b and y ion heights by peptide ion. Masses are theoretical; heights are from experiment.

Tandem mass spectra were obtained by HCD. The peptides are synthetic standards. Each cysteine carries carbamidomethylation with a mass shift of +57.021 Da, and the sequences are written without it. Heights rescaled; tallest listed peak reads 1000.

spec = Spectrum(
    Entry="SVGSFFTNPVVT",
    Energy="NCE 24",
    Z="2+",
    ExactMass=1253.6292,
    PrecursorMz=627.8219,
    mz_array=np.array([120.07, 187.11, 219.13, 244.13, 331.16, 415.26, 478.23, 529.30, 625.30, 630.35, 726.35, 777.41, 840.39, 924.48, 937.44, 1036.51, 1068.54, 1135.58]),
    intensity_array=np.array([513, 413, 1000, 63, 107, 286, 51, 49, 47, 53, 46, 37, 739, 31, 199, 781, 31, 193]),
    ion=["y1", "b2", "y2", "b3", "b4", "y4", "b5", "y5", "b6", "y6", "b7", "y7", "b8", "y8", "b9", "b10", "y10", "b11"]
)

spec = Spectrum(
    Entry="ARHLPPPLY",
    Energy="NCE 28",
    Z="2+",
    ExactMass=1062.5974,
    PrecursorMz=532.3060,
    mz_array=np.array([182.08, 228.15, 239.65, 288.17, 295.17, 336.70, 365.20, 385.23, 392.22, 441.77, 478.29, 489.27, 575.34, 586.32, 672.39, 699.41, 836.47, 882.53]),
    intensity_array=np.array([127, 31, 13, 554, 15, 1000, 61, 533, 100, 284, 660, 354, 222, 452, 81, 12, 5, 160]),
    ion=["y1", "b2", "b4^2", "b5^2", "y2", "b6^2", "b3", "b7^2", "y3", "b8^2", "b4", "y4", "b5", "y5", "b6", "y6", "y7", "b8"]
)

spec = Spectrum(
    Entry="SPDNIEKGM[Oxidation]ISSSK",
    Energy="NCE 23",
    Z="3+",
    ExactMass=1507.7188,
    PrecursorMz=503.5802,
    mz_array=np.array([147.11, 185.09, 234.14, 261.15, 300.12, 321.18, 334.67, 363.18, 408.21, 414.16, 421.21, 427.23, 491.75, 494.72, 521.29, 527.25, 548.29, 551.27, 594.78, 605.31, 638.30, 656.29, 662.82, 668.33, 711.35, 725.35, 784.38, 853.44, 982.49]),
    intensity_array=np.array([63, 270, 22, 14, 150, 31, 23, 43, 117, 104, 15, 155, 574, 75, 100, 128, 347, 31, 14, 416, 19, 54, 1000, 47, 140, 73, 17, 18, 13]),
    ion=["y1", "b2", "y2", "y5^2", "b3", "y3", "y6^2", "y7^2", "y4", "b4", "b8^2", "y8^2", "y9^2", "b9^2", "y5", "b5", "y10^2", "b10^2", "b11^2", "y11^2", "b12^2", "b6", "y12^2", "y6", "y13^2", "y7", "b7", "y8", "y9"]
)